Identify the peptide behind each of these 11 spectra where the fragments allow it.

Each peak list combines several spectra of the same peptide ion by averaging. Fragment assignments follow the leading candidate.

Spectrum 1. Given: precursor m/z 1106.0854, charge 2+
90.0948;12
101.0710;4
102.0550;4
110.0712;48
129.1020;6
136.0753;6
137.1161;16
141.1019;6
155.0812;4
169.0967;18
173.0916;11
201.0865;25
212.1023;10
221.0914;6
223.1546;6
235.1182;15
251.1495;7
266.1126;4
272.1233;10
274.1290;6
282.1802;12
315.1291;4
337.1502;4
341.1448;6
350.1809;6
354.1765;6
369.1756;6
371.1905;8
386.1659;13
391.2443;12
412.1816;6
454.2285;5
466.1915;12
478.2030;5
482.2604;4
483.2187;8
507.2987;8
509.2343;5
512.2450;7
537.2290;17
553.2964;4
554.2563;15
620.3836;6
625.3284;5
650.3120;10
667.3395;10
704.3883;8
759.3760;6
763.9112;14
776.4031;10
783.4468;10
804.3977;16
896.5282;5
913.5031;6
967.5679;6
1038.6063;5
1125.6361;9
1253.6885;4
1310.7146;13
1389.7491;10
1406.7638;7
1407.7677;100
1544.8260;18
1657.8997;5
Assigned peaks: 371.1905 y3+ +GER[Label:13C(6)15N(4)], 507.2987 y4+ +K[Label:13C(6)15N(2)], 620.3836 y5+ +L, 783.4468 y6+ +Y, 896.5282 y7+ +I, 967.5679 y8+ +A, 1038.6063 y9+ +A, 1125.6361 y10+ +S, 1253.6885 y11+ +Q, 1310.7146 y12+ +G, 1407.7677 y13+ +P, 704.3883 y13++, 1544.8260 y14+ +H, 1657.8997 y15+ +L, 913.5031 y17++ +PA, 201.0865 b2+ +AE, 272.1233 b3+ +A, 386.1659 b4+ +N, 483.2187 b5+ +P, 554.2563 b6+ +A, 667.3395 b7+ +L, 804.3977 b8+ +H, 1389.7491 y13-H2O+, 763.9112 y14-H2O++, 466.1915 b5-NH3+, 537.2290 b6-NH3+, 650.3120 b7-NH3+, 173.0916 a2+, 776.4031 a8+, 141.1019 internal-PA-CO, 155.0812 internal-PG, 169.0967 internal-PA, 212.1023 internal-NP, 223.1546 internal-LH-CO, 235.1182 internal-HP, 251.1495 internal-LH, 282.1802 internal-PAL, 315.1291 internal-EAN, 354.1765 internal-ANPA, 412.1816 internal-EANP, 512.2450 internal-PGQSAA, 101.0710 immonium Q, 102.0550 immonium E, 110.0712 immonium H, 136.0753 immonium Y
Candidate: AEANPALHPGQSAAIYLK[Label:13C(6)15N(2)]GER[Label:13C(6)15N(4)] [99%]
Molecular formula: C84[13C]12H153N23[15N]6O30; Calculated mass: 2210.1563 Da; Explained intensity: 82%; Cleavages seen: 17 of 20; Protein: Phenylalanine--tRNA ligase beta subunit (pheT, P07395); Organism: Escherichia coli

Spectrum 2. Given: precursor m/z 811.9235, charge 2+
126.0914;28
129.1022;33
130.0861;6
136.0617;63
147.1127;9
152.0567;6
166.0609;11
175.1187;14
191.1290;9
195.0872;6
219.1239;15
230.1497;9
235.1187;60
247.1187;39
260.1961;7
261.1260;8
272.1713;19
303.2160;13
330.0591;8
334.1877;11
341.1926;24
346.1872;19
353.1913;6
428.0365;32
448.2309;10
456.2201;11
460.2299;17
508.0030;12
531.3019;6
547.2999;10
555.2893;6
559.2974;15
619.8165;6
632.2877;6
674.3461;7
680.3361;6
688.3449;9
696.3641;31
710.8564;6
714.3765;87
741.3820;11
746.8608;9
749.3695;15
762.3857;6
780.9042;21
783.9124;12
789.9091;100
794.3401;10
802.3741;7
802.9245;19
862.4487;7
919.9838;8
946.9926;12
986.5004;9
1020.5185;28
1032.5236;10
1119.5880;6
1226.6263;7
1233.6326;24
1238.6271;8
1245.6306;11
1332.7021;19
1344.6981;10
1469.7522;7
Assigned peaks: 147.1127 y1+ +K, 341.1926 y3+ +HG, 456.2201 y4+ +D, 555.2893 y5+ +V, 749.3695 y7+ +GH, 862.4487 y8+ +I, 1020.5185 y10+ +GT, 1119.5880 y11+ +V, 1233.6326 y12+ +N, 1332.7021 y13+ +V, 1469.7522 y14+ +H, 129.1022 y1-H2O+, 130.0861 y1-NH3+, 126.0914 a1+, 802.9245 parent-H2O++
Candidate: [Propionyl]-PHVNVGTIGHVDHGK [99%]
Molecular formula: C71H111N23O21; Calculated mass: 1621.8325 Da; Explained intensity: 23%; Cleavages seen: 11 of 14

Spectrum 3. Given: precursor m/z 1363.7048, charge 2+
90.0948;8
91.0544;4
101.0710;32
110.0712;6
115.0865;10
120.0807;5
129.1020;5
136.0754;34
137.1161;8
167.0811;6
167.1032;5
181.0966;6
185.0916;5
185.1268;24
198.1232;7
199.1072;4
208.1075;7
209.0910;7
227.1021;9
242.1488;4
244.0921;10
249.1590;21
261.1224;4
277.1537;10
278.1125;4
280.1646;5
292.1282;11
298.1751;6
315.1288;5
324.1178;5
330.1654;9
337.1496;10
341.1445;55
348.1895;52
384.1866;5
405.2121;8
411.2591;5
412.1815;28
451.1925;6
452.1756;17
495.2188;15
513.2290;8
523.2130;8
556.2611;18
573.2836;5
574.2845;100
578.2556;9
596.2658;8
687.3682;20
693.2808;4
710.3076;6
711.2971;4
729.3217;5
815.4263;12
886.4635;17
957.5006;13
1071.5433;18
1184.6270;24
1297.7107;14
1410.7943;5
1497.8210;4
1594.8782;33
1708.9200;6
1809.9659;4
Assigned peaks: 185.1268 y1+ +R[Label:13C(6)15N(4)], 348.1895 y2+ +Y, 574.2845 y4+ +PE, 687.3682 y5+ +I, 815.4263 y6+ +Q, 886.4635 y7+ +A, 957.5006 y8+ +A, 1071.5433 y9+ +N, 1184.6270 y10+ +L, 1297.7107 y11+ +I, 1410.7943 y12+ +L, 1497.8210 y13+ +S, 1594.8782 y14+ +P, 1708.9200 y15+ +N, 1809.9659 y16+ +T, 277.1537 b2+ +LY, 405.2121 b3+ +Q, 249.1590 a2+, 167.0811 internal-PS-H2O, 185.0916 internal-PS, 199.1072 internal-PE-CO, 209.0910 internal-PE-H2O, 227.1021 internal-PE, 242.1488 internal-QI, 244.0921 internal-QD, 280.1646 internal-PSL-H2O, 292.1282 internal-YQ, 298.1751 internal-PSL, 315.1288 internal-QDA, 341.1445 internal-PQD, 411.2591 internal-PSLI, 412.1815 internal-PQDA, 513.2290 internal-PQDAT, 101.0710 immonium Q, 136.0754 immonium Y
Candidate: LYQPQDATTNPSLILNAAQIPEYR[Label:13C(6)15N(4)] [99%]
Molecular formula: C115[13C]6H190N28[15N]4O39; Calculated mass: 2725.3951 Da; Explained intensity: 74%; Cleavages seen: 17 of 23; Protein: Transaldolase B (talB, P0A870); Organism: Escherichia coli

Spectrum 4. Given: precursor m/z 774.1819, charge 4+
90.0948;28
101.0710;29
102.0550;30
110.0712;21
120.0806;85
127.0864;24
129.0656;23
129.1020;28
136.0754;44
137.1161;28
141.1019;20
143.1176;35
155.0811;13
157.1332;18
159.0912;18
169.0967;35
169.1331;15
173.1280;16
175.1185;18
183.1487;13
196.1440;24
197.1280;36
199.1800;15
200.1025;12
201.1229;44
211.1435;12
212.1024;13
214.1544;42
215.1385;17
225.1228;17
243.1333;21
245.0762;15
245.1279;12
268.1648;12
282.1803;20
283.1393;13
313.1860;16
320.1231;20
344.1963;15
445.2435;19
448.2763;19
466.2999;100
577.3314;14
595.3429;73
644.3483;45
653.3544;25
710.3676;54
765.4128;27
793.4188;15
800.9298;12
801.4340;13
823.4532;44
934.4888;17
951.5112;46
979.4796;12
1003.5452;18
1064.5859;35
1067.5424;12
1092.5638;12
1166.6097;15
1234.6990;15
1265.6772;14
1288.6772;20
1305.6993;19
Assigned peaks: 466.2999 y4+, 595.3429 y5+ +E, 710.3676 y6+ +D, 823.4532 y7+ +I, 951.5112 y8+ +Q, 1064.5859 y9+ +I, 1234.6990 y11+ +GI, 313.1860 b3+ +QIA, 1305.6993 b12+, 653.3544 b12++, 577.3314 y5-H2O+, 934.4888 y8-NH3+, 225.1228 b2-NH3+, 1003.5452 b9-NH3+, 1288.6772 b12-NH3+, 644.3483 b12-H2O++, 765.4128 b14-H2O++, 800.9298 b15-H2O++, 101.0710 a1+, 214.1544 a2+, 129.0656 internal-AG, 141.1019 internal-PA-CO, 169.0967 internal-PA, 200.1025 internal-AAG, 215.1385 internal-LE-CO, 243.1333 internal-LE, 245.0762 internal-DE, 282.1803 internal-PAL, 102.0550 immonium E, 801.4340 b15-H2O++ M+1
Candidate: QIALALR[Label:13C(6)15N(4)]DEVADLEAAGIGIIQIDEPALR[Label:13C(6)15N(4)] [90%]
Molecular formula: C123[13C]12H229N29[15N]8O44; Calculated mass: 3092.6985 Da; Explained intensity: 54%; Cleavages seen: 9 of 28; Protein: 5-methyltetrahydropteroyltriglutamate--homocysteine methyltransferase (metE, P25665); Organism: Escherichia coli

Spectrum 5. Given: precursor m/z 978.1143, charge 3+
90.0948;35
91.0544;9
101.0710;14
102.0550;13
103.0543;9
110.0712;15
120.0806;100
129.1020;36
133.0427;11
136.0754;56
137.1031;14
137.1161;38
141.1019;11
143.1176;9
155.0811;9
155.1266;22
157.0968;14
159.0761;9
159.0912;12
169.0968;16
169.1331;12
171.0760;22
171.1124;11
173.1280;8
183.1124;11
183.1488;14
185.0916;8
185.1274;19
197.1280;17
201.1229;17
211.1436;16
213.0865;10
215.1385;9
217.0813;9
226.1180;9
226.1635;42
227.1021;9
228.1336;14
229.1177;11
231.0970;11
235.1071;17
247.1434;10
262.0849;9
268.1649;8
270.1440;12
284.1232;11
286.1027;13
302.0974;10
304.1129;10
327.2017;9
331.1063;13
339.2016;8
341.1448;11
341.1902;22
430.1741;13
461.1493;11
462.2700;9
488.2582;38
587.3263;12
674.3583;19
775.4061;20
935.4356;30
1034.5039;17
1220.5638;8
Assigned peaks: 155.1266 y1+ +K[Label:13C(6)15N(2)], 226.1635 y2+ +A, 341.1902 y3+ +D, 488.2582 y4+ +F, 587.3263 y5+ +V, 674.3583 y6+ +S, 775.4061 y7+ +T, 935.4356 y8+ +C[Carbamidomethyl], 1034.5039 y9+ +V, 1220.5638 y11+ +GE, 157.0968 b2+ +GV, 327.2017 b4+ +LG, 137.1161 y1-H2O+, 129.1020 a2+, 143.1176 internal-LG-CO, 171.1124 internal-LG, 201.1229 internal-EV-CO, 213.0865 internal-TE-H2O, 217.0813 internal-TD, 229.1177 internal-EV, 231.0970 internal-TE, 247.1434 internal-VF, 262.0849 internal-C[Carbamidomethyl]T, 286.1027 internal-STD-H2O, 304.1129 internal-STD, 461.1493 internal-TEDD, 102.0550 immonium E, 120.0806 immonium F, 133.0427 immonium C(cam), 136.0754 immonium Y
Candidate: GVLGYTEDDVVSTDFNGEVC[Carbamidomethyl]TSVFDAK[Label:13C(6)15N(2)] [90%]
Molecular formula: C120[13C]6H190N28[15N]2O48S; Calculated mass: 2931.3211 Da; Explained intensity: 60%; Cleavages seen: 12 of 26; Protein: Glyceraldehyde-3-phosphate dehydrogenase A (gapA, P0A9B2); Organism: Escherichia coli

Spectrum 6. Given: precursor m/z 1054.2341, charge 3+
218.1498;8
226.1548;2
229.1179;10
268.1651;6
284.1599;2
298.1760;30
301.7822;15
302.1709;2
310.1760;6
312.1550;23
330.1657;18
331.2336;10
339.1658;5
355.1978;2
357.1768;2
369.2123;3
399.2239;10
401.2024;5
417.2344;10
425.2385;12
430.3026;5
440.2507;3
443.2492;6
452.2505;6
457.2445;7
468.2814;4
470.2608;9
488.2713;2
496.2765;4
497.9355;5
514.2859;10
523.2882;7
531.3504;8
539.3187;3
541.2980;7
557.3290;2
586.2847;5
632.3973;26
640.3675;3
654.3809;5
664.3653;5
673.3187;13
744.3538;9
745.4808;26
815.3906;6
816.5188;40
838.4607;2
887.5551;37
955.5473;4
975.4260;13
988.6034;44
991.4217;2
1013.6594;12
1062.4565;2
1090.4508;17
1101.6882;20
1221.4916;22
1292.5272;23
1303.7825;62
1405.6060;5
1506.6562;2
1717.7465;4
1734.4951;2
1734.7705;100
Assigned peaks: 218.1498 y2+ +AK, 331.2336 y3+ +L, 430.3026 y4+ +V, 531.3504 y5+ +T, 632.3973 y6+ +T, 745.4808 y7+ +I, 816.5188 y8+ +A, 887.5551 y9+ +A, 988.6034 y10+ +T, 1101.6882 y11+ +L, 1303.7825 y13+ +TT, 284.1599 internal-TTV-H2O, 302.1709 internal-TTV, 417.2344 internal-TTLT
Candidate: T[Phospho]KPHVNVGTIGHVDHGKTTLTAAITTVLAK [50%]; or TKPHVNVGT[Phospho]IGHVDHGKTTLTAAITTVLAK [30%]; or TKPHVNVGTIGHVDHGKT[Phospho]TLTAAITTVLAK [5%]; or something else [15%]

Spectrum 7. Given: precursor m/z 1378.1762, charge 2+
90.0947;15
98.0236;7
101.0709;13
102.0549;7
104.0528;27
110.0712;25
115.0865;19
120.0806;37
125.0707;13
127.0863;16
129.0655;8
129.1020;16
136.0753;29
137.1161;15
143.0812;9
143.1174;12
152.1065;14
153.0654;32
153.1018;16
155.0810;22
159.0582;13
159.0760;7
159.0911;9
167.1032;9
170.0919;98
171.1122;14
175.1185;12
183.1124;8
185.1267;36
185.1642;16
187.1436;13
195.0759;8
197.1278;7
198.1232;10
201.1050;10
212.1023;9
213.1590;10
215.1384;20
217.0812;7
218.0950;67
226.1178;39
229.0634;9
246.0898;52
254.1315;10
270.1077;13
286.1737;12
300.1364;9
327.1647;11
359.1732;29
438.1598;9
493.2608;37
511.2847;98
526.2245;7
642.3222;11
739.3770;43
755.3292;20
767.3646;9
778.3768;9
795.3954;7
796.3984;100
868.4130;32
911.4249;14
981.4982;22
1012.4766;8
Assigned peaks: 185.1267 y1+ +R[Label:13C(6)15N(4)], 286.1737 y2+ +T, 511.2847 y4+ +PQ, 642.3222 y5+ +M, 739.3770 y6+ +P, 796.3984 y7+ +G, 911.4249 y8+ +D, 1012.4766 y9+ +T, 246.0898 b2+ +NM, 359.1732 b3+ +I, 229.0634 b2-NH3+, 218.0950 a2+, 115.0865 internal-AA-CO, 127.0863 internal-GP-CO, 129.0655 internal-GA, 143.0812 internal-AA, 143.1174 internal-VA-CO, 155.0810 internal-GP, 159.0760 internal-TG, 171.1122 internal-VA, 185.1642 internal-LV-CO, 187.1436 internal-IT-CO, 197.1278 internal-IT-H2O, 198.1232 internal-PQ-CO, 213.1590 internal-LV, 215.1384 internal-IT, 217.0812 internal-TD, 226.1178 internal-PQ, 270.1077 internal-DGP, 327.1647 internal-PQT, 101.0709 immonium Q, 104.0528 immonium M
Candidate: NMITGAAQM[Oxidation]DGAILVVAATDGPMPQTR[Label:13C(6)15N(4)] [90%]
Molecular formula: C108[13C]6H193N29[15N]4O39S3; Calculated mass: 2754.3378 Da; Explained intensity: 57%; Cleavages seen: 10 of 26

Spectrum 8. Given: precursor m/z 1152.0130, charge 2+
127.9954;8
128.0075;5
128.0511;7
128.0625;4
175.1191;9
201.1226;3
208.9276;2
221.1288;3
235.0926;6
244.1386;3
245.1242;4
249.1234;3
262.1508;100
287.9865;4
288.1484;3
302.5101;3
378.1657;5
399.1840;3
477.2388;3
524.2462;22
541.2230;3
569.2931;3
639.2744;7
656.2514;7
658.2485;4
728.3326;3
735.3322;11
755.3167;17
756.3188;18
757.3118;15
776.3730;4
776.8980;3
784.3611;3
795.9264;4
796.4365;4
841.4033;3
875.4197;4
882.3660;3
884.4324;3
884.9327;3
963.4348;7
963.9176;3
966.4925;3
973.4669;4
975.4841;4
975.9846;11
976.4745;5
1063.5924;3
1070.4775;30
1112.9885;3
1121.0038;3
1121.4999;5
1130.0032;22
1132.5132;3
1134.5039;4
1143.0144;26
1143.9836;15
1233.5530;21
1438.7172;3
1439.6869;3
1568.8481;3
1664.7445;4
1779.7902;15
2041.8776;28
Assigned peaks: 175.1191 y1+ +R, 262.1508 y2+ +S, 524.2462 y4+ +FD, 639.2744 y5+ +D, 882.3660 y8+ +GGE, 1132.5132 y10+ +HL, 1233.5530 y11+ +T, 963.4348 y18++, 249.1234 b2+ +TF, 378.1657 b3+ +E, 477.2388 b4+ +V, 1070.4775 b10+, 1664.7445 b16+, 1779.7902 b17+ +D, 963.9176 b18++ +F, 2041.8776 b19+ +D, 244.1386 y2-H2O+, 245.1242 y2-NH3+, 221.1288 a2+, 1143.0144 parent-H2O++
Candidate: TFEVLATNGDTHLGGEDFDSR plus a sodium ion in place of a proton (+21.982 Da), site not determined [99%]
Protein: Chaperone protein DnaK (dnaK, P0A6Y8); Organism: Escherichia coli

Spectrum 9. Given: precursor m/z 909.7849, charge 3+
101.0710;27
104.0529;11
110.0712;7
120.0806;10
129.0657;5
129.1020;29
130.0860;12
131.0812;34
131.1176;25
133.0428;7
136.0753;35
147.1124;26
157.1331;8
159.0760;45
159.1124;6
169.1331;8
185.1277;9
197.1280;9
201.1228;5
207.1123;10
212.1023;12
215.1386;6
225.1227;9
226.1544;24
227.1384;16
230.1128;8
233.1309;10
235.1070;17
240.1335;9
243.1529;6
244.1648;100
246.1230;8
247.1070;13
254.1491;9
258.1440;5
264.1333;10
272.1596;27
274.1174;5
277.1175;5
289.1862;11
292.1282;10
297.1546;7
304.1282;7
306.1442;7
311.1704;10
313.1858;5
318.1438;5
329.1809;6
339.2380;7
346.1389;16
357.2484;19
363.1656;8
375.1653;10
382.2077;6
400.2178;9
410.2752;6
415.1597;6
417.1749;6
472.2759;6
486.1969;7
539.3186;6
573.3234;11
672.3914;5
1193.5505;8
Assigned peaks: 147.1124 y1+ +K, 244.1648 y2+ +P, 357.2484 y3+ +L, 472.2759 y4+ +D, 573.3234 y5+ +T, 672.3914 y6+ +V, 1193.5505 y10+, 159.0760 b2+ +SA, 272.1596 b3+ +L, 400.2178 b4+ +Q, 129.1020 y1-H2O+, 130.0860 y1-NH3+, 226.1544 y2-H2O+, 227.1384 y2-NH3+, 339.2380 y3-H2O+, 254.1491 b3-H2O+, 382.2077 b4-H2O+, 131.0812 a2+, 129.0657 internal-AG, 157.1331 internal-AL-CO, 185.1277 internal-AL, 197.1280 internal-IT-H2O, 201.1228 internal-VT, 207.1123 internal-YA-CO, 215.1386 internal-IT, 235.1070 internal-YA, 264.1333 internal-QY-CO, 292.1282 internal-QY, 306.1442 internal-YAA, 313.1858 internal-ALQ, 363.1656 internal-QYA, 101.0710 immonium Q, 104.0529 immonium M, 133.0428 immonium C(cam), 136.0753 immonium Y
Candidate: SALQYAAS[Carbamidomethyl]VAGLMITTEC[Carbamidomethyl]MVTDLPK [90%]
Molecular formula: C117H195N29O39S3; Calculated mass: 2726.3329 Da; Explained intensity: 70%; Cleavages seen: 10 of 24; Protein: Chaperonin GroEL (groEL, P0A6F5); Organism: Escherichia coli

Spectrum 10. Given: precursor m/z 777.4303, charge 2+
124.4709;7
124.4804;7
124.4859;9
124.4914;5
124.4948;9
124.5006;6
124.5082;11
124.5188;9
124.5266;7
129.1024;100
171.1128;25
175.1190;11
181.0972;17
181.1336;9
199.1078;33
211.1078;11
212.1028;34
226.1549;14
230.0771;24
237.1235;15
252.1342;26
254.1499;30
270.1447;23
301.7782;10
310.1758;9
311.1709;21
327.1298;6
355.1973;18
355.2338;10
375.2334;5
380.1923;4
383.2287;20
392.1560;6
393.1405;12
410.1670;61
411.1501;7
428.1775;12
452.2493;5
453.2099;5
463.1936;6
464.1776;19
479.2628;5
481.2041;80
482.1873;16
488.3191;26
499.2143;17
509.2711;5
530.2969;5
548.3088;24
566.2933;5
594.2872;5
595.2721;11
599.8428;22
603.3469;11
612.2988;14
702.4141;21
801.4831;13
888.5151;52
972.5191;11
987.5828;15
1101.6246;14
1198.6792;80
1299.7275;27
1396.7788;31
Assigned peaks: 175.1190 y1+ +R, 375.2334 y3+ +TV, 488.3191 y4+ +L, 603.3469 y5+ +D, 702.4141 y6+ +V, 801.4831 y7+ +V, 888.5151 y8+ +S, 987.5828 y9+ +V, 1101.6246 y10+ +N, 1198.6792 y11+ +P, 599.8428 y11++, 1299.7275 y12+ +T, 1396.7788 y13+ +P, 237.1235 b2-H2O+, 311.1709 internal-PNV, 509.2711 internal-PTPNV
Candidate: [Carboxymethyl]-VPTPNVSVVDLTVR [99%]
Molecular formula: C68H116N18O23; Calculated mass: 1552.8461 Da; Explained intensity: 31%; Cleavages seen: 12 of 13; Protein: Glyceraldehyde-3-phosphate dehydrogenase A (gapA, P0A9B2); Organism: Escherichia coli

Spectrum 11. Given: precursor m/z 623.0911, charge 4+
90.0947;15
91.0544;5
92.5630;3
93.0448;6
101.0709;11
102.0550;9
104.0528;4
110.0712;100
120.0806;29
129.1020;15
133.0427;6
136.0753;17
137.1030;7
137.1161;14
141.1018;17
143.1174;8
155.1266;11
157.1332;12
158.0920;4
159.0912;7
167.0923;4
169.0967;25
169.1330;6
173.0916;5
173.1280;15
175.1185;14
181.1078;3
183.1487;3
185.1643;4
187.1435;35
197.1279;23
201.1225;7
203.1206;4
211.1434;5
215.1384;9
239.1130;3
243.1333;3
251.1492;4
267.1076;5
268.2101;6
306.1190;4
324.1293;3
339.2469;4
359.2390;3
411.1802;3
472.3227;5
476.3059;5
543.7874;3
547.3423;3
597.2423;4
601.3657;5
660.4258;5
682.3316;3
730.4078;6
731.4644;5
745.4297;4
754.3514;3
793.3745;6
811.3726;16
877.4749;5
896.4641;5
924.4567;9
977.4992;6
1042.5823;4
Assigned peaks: 155.1266 y1+ +K[Label:13C(6)15N(2)], 268.2101 y2+ +L, 339.2469 y3+ +A, 476.3059 y4+ +H, 547.3423 y5+ +A, 660.4258 y6+ +L, 731.4644 y7+ +A, 1042.5823 y10+ +SSH, 215.1384 b2+ +TL, 754.3514 b6+, 811.3726 b7+ +G, 924.4567 b8+ +I, 137.1161 y1-H2O+, 197.1279 b2-H2O+, 187.1435 a2+, 896.4641 a8+, 141.1018 internal-PA-CO, 169.0967 internal-PA, 183.1487 internal-IP-CO, 211.1434 internal-IP, 239.1130 internal-HE-CO, 243.1333 internal-LE, 251.1492 internal-LH, 267.1076 internal-HE, 306.1190 internal-HEG-H2O, 324.1293 internal-HEG, 411.1802 internal-C[Carbamidomethyl]LH, 102.0550 immonium E, 110.0712 immonium H, 133.0427 immonium C(cam)
Candidate: TLC[Carbamidomethyl]LHEGIIPALESSHALAHALK[Label:13C(6)15N(2)] [99%]
Molecular formula: C104[13C]6H181N29[15N]2O32S; Calculated mass: 2488.3352 Da; Explained intensity: 58%; Cleavages seen: 12 of 22; Protein: Tryptophan synthase beta chain (trpB, P0A879); Organism: Escherichia coli

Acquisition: Material from Escherichia coli was analysed. Precursors were fragmented using HCD.